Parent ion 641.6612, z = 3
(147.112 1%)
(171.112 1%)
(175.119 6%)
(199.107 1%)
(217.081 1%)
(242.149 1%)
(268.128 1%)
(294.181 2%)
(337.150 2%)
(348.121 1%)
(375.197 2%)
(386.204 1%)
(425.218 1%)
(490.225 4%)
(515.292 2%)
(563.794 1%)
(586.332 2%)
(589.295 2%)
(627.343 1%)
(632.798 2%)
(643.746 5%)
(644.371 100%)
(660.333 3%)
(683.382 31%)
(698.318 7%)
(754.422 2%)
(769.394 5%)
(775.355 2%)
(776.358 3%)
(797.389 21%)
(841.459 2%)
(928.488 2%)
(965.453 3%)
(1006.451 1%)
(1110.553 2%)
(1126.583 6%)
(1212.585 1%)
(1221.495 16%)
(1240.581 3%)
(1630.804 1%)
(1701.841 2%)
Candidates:
#1 RGPGN(+0.98)SQVPTSSAPAATPAR, probability 0.35
#2 RGPGNSQ(+0.98)VPTSSAPAATPAR, probability 0.05
#3 other, probability 0.60
Precursor neutral mass: 1921.962 Da
Peaks accounted for under the best match: 175.119 = y1, 515.292 = y5, 563.794 = y12++, 586.332 = y6, 683.382 = y7, 698.318 = b7, 754.422 = y8, 769.394 = a8, 797.389 = b8, 841.459 = y9, 928.488 = y10, 1126.583 = y12, 1240.581 = b13

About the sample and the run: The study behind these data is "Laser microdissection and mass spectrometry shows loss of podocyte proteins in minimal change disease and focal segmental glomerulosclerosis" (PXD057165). Sample source (organism): Homo sapiens. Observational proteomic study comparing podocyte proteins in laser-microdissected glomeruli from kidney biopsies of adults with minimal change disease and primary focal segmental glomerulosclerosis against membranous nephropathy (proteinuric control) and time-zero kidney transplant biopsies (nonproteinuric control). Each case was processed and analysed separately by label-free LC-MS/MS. FFPE kidney sections on PEN slides, deparaffinized; glomeruli laser-microdissected; proteins extracted by heating at 98°C in Tris/zwittergent, reduced with TCEP, alkylated with iodoacetamide, digested with trypsin/LysC; label-free LC-MS/MS on Q Exactive. Experimental condition: material: kidney glomeruli (laser-microdissected, FFPE biopsy); clinical group: membranous nephropathy. Enzyme used for proteolysis: trypsin. The instrument in this experiment was Q Exactive.